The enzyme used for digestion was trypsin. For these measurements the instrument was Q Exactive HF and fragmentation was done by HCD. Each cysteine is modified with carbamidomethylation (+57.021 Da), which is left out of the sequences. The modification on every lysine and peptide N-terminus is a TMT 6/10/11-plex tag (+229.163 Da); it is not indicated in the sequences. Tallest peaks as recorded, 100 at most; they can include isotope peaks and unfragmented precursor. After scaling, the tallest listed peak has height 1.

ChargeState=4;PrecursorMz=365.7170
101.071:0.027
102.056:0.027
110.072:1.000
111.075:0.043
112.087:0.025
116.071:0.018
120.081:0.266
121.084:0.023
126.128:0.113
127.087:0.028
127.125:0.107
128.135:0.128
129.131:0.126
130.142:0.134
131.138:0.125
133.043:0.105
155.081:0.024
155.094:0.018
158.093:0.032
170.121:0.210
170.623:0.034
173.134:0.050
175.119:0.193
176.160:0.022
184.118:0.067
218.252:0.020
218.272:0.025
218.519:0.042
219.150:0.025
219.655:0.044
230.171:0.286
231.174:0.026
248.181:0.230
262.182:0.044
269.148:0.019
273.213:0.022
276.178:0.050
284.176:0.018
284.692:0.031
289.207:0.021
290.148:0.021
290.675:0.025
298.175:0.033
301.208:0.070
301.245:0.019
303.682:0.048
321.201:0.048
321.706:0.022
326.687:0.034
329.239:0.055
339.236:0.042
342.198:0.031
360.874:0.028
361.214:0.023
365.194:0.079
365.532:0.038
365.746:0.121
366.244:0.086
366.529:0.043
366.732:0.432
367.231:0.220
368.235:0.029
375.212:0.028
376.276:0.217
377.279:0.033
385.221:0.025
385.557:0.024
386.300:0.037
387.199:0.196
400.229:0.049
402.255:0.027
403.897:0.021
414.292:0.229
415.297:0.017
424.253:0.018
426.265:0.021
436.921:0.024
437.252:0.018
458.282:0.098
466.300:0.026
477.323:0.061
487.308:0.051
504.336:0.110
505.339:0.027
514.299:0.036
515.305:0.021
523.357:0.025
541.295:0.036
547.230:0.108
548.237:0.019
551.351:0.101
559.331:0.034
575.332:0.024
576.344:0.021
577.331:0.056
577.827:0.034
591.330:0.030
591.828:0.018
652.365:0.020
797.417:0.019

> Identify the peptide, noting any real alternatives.
VEHGPPHTK
P(correct): 99%

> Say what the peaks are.
110.072  H immonium
230.171  tag ion
376.276  y1
130.142  reporter
128.135  reporter
129.131  reporter
131.138  reporter
126.128  reporter
127.125  reporter
458.282  b2
477.323  y2
577.331  b3-H2O
329.239  b1
111.075  H immonium isotope
326.687  b4²⁺
377.279  y1 isotope
298.175  b3²⁺
375.212  b5²⁺
102.056  E immonium
231.174  tag ion isotope
361.214  precursor-H2O⁴⁺
652.365  b4
301.245  a1
424.253  y6-H2O²⁺

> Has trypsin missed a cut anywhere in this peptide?
None.

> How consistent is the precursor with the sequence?
The theoretical m/z is 365.7160, which gives an error of +2.7 ppm.

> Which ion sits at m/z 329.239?
The ion b1 gives the peak at m/z 329.239; it corresponds to the first residue (V), charge 1+.

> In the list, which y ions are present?
y1 and y2.